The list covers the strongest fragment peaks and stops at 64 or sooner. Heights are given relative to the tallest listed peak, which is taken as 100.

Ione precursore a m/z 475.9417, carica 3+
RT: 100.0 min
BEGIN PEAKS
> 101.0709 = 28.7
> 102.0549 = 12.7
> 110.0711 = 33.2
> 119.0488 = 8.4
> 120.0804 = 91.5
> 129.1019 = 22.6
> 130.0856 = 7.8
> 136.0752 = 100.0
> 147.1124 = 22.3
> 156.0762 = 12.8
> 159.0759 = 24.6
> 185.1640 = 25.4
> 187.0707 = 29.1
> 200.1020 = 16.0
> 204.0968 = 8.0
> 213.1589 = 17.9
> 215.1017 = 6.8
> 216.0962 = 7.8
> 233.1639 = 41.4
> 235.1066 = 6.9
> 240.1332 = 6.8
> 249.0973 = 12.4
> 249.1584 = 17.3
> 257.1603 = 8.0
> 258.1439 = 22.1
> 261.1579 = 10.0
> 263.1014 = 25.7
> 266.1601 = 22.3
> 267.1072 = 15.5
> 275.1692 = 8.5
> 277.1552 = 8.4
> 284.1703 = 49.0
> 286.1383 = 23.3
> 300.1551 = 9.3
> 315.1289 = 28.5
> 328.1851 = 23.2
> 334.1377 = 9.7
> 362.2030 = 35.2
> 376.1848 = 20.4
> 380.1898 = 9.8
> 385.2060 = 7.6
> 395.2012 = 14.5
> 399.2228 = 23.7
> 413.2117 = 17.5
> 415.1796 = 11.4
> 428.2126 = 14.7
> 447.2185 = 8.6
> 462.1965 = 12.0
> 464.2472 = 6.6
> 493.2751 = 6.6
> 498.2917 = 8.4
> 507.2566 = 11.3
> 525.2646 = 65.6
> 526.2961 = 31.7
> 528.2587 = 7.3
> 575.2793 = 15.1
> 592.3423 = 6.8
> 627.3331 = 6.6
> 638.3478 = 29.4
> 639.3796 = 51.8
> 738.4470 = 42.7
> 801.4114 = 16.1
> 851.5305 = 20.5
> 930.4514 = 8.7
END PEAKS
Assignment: LFDAQIVILEHK 0.99
PTMs: none
Chemical formula: C67H108N16O18
Calculated monoisotopic mass: 1424.8028 Da
Mass error: +0.4 ppm
Share of listed intensity explained: 48%
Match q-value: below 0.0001
From protein: ERF3 (MEDL_60514, A0A8S3URJ0)
Taxon: Mytilus edulis
Identified fragments: 101.0709 is Imm-Q; 102.0549 is Imm-E; 110.0711 is Imm-H; 120.0804 is Imm-F; 129.1019 is y1-18; 130.0856 is y1-17; 147.1124 is y1; 233.1639 is a2; 261.1579 is b2; 266.1601 is y2-18; 284.1703 is y2; 315.1289 is DAQ internal; 334.1377 is FDA internal; 376.1848 is b3; 380.1898 is LEH internal; 395.2012 is y3-18; 413.2117 is y3; 428.2126 is DAQI internal; 447.2185 is b4; 462.1965 is FDAQ internal; 493.2751 is ILEH internal; 526.2961 is y4; 575.2793 is b5; 639.3796 is y5; 738.4470 is y6; 851.5305 is y7

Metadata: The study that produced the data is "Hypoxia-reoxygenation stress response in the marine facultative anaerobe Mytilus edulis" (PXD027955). The sample originates from Mytilus edulis. Sample conditions: material: digestive gland mitochondria; extract: phosphoprotein enrichment; treatment: normoxic control. enzyme=trypsin. MS used: Q Exactive.